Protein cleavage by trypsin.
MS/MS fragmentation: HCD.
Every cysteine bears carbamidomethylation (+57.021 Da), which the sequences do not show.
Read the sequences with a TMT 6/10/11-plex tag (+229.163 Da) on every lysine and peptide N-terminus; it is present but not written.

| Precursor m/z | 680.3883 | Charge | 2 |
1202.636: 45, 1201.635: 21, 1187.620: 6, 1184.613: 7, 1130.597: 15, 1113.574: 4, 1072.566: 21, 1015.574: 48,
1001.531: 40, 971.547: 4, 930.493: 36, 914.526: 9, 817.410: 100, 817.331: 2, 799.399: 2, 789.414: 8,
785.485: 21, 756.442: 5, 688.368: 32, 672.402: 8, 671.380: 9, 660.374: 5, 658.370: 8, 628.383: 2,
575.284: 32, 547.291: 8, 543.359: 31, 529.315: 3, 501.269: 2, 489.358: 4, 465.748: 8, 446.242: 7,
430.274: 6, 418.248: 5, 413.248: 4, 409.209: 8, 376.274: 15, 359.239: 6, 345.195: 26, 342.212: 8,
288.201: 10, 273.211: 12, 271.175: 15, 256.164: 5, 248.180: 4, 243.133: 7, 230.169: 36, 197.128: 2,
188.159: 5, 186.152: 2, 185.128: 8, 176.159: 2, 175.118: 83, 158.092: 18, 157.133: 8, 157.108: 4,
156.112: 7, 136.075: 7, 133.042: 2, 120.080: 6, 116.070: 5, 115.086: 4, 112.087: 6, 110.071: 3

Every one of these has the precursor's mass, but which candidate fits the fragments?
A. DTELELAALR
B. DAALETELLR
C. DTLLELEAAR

The answer is A. b and y ion matches: 17 for A, 5 for B and 7 for C.

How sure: secure
Peaks accounted for: imm R-NH3 = 112.087, y1-H2O = 157.108, internal-LA-CO = 157.133, y1-NH3 = 158.092, y1 = 175.118, internal-LA = 185.128, whole tag = 230.169, internal-EL = 243.133, internal-LAA = 256.164, y2-NH3 = 271.175, y2 = 288.201, y3-NH3 = 342.212, b1 = 345.195, y3 = 359.239, y4-NH3 = 413.248, a2 = 418.248, y4 = 430.274, b2 = 446.242, y5 = 543.359, a3 = 547.291, b3 = 575.284, a4 = 660.374, precursor-H2O++ = 671.380, y6 = 672.402, b4 = 688.368, y7 = 785.485, a5 = 789.414, b5-H2O = 799.399, b5 = 817.410, y8 = 914.526, b6 = 930.493, b7 = 1001.531, y9 = 1015.574, b8 = 1072.566